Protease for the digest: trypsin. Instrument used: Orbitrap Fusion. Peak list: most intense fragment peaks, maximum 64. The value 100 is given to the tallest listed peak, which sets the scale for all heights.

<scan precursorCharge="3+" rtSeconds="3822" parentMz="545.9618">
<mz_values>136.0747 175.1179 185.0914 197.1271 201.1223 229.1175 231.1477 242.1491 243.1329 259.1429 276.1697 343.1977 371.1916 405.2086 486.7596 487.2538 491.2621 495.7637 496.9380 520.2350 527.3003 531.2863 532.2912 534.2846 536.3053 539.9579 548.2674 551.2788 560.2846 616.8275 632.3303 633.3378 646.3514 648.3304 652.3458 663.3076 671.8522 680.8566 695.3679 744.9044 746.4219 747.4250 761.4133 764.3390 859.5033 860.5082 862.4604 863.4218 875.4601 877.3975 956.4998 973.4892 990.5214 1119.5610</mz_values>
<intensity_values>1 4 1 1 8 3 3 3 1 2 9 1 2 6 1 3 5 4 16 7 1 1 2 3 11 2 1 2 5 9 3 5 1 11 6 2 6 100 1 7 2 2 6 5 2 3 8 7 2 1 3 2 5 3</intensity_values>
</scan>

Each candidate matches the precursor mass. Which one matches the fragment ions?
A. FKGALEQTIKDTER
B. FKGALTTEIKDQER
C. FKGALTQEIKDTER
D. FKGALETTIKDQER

Chosen: A (FKGALEQTIKDTER). b and y ions matched: 17 for A, 8 for B, 14 for C and 11 for D.

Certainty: firm, 99%
Annotated peaks:
  175.12 y1
  242.15 GAL internal
  243.13 LE internal
  259.14 b2-NH3
  276.17 b2
  343.20 QTI internal
  371.19 LEQ internal
  405.21 y3
  486.76 y8-H2O(2+)
  487.25 y8-NH3(2+)
  495.76 y8(2+)
  496.94 y13(3+)
  520.24 y4
  539.96 precursor-H2O(3+)
  551.28 y9-H2O(2+)
  560.28 y9(2+)
  616.83 y10(2+)
  646.35 b6
  648.33 y5
  652.35 y11(2+)
  671.85 y12-H2O(2+)
  680.86 y12(2+)
  744.90 y13(2+)
  761.41 y6
  862.46 y7
  875.46 b8
  973.49 y8-NH3
  990.52 y8
  1119.56 y9